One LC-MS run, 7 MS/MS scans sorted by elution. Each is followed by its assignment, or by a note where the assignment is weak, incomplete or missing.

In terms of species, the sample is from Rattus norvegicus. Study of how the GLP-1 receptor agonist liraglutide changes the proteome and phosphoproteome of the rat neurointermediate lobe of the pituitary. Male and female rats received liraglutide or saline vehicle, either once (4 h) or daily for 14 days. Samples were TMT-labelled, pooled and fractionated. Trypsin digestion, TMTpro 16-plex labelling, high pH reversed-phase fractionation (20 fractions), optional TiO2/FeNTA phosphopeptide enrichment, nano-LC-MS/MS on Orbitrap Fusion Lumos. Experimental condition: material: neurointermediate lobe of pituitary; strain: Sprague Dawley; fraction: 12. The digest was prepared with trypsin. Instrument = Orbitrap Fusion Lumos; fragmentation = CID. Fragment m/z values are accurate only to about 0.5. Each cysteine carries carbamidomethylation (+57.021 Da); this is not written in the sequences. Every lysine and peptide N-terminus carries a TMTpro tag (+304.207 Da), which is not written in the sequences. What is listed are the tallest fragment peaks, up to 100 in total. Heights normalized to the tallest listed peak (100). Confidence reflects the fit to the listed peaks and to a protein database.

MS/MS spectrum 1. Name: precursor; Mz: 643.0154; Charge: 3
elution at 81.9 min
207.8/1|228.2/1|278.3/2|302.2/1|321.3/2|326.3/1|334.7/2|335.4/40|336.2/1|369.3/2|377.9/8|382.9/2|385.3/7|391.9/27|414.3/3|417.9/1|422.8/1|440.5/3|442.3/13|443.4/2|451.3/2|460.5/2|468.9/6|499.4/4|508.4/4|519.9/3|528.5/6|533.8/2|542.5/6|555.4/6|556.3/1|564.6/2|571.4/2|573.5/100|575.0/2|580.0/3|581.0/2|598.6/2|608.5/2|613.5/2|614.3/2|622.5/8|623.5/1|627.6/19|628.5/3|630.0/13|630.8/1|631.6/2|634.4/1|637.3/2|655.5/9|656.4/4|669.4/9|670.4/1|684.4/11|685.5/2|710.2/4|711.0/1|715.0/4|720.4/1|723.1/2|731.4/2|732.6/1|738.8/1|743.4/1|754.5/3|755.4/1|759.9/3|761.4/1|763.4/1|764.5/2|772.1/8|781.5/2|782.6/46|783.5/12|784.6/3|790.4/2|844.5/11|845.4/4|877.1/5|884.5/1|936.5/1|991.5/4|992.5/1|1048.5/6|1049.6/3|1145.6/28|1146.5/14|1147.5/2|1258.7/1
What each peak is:
385.3  y3 +PLR
499.4  y4 +N
684.4  y6 +GQ
844.5  y7 +C
991.5  y8 +F
1048.5  y9 +G
1145.6  y10 +P
573.5  y10++
630.0  y11++ +L
442.3  b1 +H
555.4  b2 +I
278.3  b2++
669.4  b3 +N
335.4  b3++
782.6  b4 +L
391.9  b4++
440.5  b5++ +P
468.9  b6++ +G
542.5  b7++ +F
622.5  b8++ +C
715.0  b10++ +GQ
772.1  b11++ +N
877.1  b13++ +PL
764.5  b4-H2O
414.3  a1
754.5  a4
443.4  b1 isotope
556.3  b2 isotope
670.4  b3 isotope
685.5  y6 isotope
783.5  b4 isotope
845.4  y7 isotope
992.5  y8 isotope
1049.6  y9 isotope
1146.5  y10 isotope
Proposed peptide: HINLPGFCGQNPLR - 99%

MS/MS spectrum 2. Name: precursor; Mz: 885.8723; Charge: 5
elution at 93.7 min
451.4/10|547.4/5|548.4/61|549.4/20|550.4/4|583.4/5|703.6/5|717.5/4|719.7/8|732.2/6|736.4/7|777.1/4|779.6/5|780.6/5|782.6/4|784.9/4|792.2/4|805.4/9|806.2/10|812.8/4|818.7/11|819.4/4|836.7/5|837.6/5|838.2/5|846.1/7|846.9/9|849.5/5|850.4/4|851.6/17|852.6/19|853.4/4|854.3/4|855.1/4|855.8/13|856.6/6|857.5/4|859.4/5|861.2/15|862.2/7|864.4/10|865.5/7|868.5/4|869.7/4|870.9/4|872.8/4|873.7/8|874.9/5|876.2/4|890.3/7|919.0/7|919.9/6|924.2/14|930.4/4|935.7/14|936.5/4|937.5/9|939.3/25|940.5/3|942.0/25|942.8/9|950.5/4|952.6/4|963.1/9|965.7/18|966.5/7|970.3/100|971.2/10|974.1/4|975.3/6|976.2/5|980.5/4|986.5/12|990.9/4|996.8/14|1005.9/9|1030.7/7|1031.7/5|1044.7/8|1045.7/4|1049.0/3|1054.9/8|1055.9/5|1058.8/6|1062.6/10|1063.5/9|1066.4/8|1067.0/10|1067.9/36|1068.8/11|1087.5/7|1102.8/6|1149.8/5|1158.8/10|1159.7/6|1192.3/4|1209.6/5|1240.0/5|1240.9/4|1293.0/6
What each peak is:
451.4  y1 +K
548.4  y2 +P
719.7  y7++
935.7  y11++
986.5  y12++ +T
1054.9  y13++ +H
736.4  b4
851.6  b5 +D
980.5  b6 +E
1158.8  b15++
818.7  b16+++ +H
549.4  y2 isotope
Proposed peptide: TCVADENAENCDKSIHTLFGDKLCAIPK selected as M+2 - 98%

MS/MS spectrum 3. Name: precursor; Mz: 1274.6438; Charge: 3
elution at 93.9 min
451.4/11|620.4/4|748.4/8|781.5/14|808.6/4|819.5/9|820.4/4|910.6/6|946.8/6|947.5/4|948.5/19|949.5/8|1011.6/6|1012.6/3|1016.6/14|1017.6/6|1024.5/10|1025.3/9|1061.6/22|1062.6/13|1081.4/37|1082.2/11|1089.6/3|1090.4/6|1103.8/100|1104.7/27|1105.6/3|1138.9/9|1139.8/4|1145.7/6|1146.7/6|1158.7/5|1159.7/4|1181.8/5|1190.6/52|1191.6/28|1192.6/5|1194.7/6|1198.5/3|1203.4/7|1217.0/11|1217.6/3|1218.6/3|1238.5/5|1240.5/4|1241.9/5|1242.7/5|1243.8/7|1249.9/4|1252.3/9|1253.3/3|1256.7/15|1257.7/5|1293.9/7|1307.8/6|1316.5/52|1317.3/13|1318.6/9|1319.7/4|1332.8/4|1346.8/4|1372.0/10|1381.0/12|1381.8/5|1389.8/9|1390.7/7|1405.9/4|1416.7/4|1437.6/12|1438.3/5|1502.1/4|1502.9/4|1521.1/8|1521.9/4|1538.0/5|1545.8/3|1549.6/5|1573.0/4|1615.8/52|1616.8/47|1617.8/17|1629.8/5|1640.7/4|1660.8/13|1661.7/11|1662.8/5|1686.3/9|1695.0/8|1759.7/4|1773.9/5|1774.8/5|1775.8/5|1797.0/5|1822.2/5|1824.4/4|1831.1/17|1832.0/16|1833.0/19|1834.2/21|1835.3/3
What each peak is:
451.4  y1 +K
781.5  y4 +GCI
910.6  y5 +E
1011.6  y6 +T
1158.7  y7 +F
1318.6  y8 +C
1389.8  y9 +A
1615.8  y11 +PE
808.6  y11++
1024.5  y12++ +K
1081.4  y13++ +L
1138.9  y14++ +D
1316.5  y17++ +PEE
1381.0  y18++ +E
1437.6  y19++ +I
620.4  b3 +EGE
748.4  b4 +Q
819.5  b5 +A
948.5  b6 +E
1061.6  b7 +I
1190.6  b8 +E
1416.7  b10 +PE
1545.8  b11 +E
1660.8  b12 +D
1773.9  b13 +L
1103.8  b14++ +K
1217.0  b16++ +PE
1252.3  b17++ +A
1405.9  b19++ +CF
1686.3  b24++
820.4  b5 isotope
949.5  b6 isotope
1012.6  y6 isotope
1062.6  b7 isotope
1159.7  y7 isotope
1191.6  b8 isotope
1319.7  y8 isotope
1390.7  y9 isotope
1616.8  y11 isotope
1661.7  b12 isotope
1774.8  b13 isotope
Proposed peptide: EGEQAEIEPEEDLKPEACFTEGCIK selected as M+1 - 99%

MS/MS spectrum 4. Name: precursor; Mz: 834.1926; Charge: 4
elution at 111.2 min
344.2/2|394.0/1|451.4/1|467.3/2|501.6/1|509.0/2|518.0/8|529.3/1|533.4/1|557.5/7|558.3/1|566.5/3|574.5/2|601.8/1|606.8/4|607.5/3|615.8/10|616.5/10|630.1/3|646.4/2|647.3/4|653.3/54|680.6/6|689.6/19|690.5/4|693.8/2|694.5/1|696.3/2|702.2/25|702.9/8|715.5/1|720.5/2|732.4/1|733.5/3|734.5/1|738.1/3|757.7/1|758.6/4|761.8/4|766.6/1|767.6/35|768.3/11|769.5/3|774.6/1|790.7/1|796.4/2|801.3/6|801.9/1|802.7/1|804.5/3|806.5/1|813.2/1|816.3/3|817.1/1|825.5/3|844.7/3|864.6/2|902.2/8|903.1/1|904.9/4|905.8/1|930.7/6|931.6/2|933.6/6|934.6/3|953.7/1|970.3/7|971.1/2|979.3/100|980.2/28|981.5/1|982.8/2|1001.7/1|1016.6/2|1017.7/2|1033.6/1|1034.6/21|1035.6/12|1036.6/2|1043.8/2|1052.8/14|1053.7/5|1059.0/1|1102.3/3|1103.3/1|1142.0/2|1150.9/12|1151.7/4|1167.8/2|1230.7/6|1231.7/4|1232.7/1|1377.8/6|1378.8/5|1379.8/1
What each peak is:
607.5  y2 +RK
630.1  y8++
844.7  y12++
902.2  y13++ +N[Deamidated]
979.3  y15++ +PG
653.3  y15+++
1052.8  y16++ +F
702.2  y16+++
1102.3  y17++ +V
1150.9  y18++ +P
767.6  y18+++
646.4  b3 +LDL
733.5  b4 +S
804.5  b5 +A
933.6  b6 +E
1034.6  b7 +T
1230.7  b9 +PV
615.8  b9++
1377.8  b10 +F
689.6  b10++
1016.6  b7-H2O
734.5  b4 isotope
934.6  b6 isotope
1017.7  b7-H2O isotope
1035.6  b7 isotope
1231.7  b9 isotope
1378.8  b10 isotope
Proposed peptide: LDLSAETPVFPGN[Deamidated]GDEQPLTENPRK - 75%; LDLSAETPVFPGNGDEQPLTEN[Deamidated]PRK - 5%
Positional isomers that this scan does not fully resolve.

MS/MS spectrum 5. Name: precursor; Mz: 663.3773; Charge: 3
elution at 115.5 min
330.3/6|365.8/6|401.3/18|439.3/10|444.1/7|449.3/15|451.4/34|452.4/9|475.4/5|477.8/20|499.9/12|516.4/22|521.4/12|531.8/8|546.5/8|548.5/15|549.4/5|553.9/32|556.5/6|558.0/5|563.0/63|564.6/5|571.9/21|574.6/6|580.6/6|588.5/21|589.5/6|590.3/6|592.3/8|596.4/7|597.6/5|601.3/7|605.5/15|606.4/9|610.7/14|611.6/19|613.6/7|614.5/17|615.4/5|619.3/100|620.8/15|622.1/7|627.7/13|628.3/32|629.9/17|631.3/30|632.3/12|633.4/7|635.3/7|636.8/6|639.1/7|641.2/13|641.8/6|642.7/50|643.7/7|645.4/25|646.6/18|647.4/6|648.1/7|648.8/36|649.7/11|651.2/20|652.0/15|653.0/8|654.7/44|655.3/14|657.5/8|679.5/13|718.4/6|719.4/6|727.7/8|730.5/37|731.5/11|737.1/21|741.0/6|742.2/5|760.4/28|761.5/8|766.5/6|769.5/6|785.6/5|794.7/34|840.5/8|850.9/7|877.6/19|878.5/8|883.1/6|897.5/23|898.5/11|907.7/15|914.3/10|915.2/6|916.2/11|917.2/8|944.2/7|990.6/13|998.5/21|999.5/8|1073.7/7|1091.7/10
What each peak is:
401.3  y3 +LLR
516.4  y4 +D
631.3  y5 +N[Deamidated]
760.4  y6 +E
897.5  y7 +H
449.3  y7++
998.5  y8 +T
499.9  y8++
629.9  y10++ +FL
475.4  b2 +GI
588.5  b3 +L
730.5  b5 +AA
877.6  b6 +F
990.6  b7 +L
1091.7  b8 +T
546.5  b8++
679.5  b10++ +HE
737.1  b11++ +N[Deamidated]
794.7  b12++ +D
907.7  b14++ +LL
1073.7  b8-H2O
589.5  b3 isotope
632.3  y5 isotope
731.5  b5 isotope
761.5  y6 isotope
878.5  b6 isotope
898.5  y7 isotope
999.5  y8 isotope
Proposed peptide: GILAAFLTHEN[Deamidated]DLLR - 99%

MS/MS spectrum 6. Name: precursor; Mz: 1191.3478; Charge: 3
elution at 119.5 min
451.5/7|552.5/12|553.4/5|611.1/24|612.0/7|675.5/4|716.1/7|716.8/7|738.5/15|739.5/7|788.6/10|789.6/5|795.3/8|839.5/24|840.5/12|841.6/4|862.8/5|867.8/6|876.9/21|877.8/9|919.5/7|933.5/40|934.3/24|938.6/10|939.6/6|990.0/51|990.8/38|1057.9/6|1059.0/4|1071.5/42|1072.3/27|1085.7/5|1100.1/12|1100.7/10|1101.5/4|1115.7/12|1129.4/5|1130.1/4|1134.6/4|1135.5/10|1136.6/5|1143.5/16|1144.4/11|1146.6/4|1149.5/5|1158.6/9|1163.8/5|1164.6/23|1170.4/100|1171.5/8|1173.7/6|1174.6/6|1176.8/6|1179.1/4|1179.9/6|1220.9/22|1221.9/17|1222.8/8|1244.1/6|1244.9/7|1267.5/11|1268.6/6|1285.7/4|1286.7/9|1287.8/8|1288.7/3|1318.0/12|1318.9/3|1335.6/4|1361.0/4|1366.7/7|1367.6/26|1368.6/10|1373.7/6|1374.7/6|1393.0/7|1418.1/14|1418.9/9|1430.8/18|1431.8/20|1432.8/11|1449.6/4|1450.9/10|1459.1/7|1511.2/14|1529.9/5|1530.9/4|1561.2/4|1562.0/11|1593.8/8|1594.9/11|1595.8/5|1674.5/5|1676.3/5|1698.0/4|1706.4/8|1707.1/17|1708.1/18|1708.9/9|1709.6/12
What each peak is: nothing assigned
Proposed peptide: unassigned

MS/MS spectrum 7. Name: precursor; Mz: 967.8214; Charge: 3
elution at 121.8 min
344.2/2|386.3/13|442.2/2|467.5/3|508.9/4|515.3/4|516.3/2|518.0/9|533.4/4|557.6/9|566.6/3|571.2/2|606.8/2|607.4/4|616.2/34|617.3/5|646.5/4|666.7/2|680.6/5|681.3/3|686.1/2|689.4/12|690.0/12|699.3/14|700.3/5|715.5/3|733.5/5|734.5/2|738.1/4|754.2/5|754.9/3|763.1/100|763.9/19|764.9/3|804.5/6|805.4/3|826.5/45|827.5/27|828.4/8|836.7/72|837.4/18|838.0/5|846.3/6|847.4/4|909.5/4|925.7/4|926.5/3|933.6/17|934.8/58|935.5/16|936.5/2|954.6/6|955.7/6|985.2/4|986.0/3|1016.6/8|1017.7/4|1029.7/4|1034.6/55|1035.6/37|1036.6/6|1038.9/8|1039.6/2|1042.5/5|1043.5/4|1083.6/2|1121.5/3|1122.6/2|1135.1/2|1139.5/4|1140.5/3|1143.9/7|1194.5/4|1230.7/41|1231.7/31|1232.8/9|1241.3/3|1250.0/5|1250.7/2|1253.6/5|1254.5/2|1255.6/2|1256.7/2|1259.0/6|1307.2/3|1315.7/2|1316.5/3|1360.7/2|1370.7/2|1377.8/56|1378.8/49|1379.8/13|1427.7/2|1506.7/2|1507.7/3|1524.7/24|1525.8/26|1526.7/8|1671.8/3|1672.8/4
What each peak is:
386.3  y3 +NPR
616.2  y5 +TE
826.5  y7 +PL
954.6  y8 +Q
1083.6  y9 +E
1255.6  y11 +GD
1370.7  y12 +N[Deamidated]
686.1  y12++
1427.7  y13 +G
1524.7  y14 +P
763.1  y14++
1671.8  y15 +F
836.7  y15++
934.8  y17++ +PV
985.2  y18++ +T
533.4  b2 +LD
646.5  b3 +L
733.5  b4 +S
804.5  b5 +A
933.6  b6 +E
1034.6  b7 +T
518.0  b7++
1230.7  b9 +PV
1377.8  b10 +F
689.4  b10++
1315.7  b22++
1507.7  y14-NH3
715.5  b4-H2O
1016.6  b7-H2O
617.3  y5 isotope
734.5  b4 isotope
805.4  b5 isotope
827.5  y7 isotope
1017.7  b7-H2O isotope
1035.6  b7 isotope
1231.7  b9 isotope
1378.8  b10 isotope
1525.8  y14 isotope
Proposed peptide: LDLSAETPVFPGN[Deamidated]GDEQPLTENPR - 95%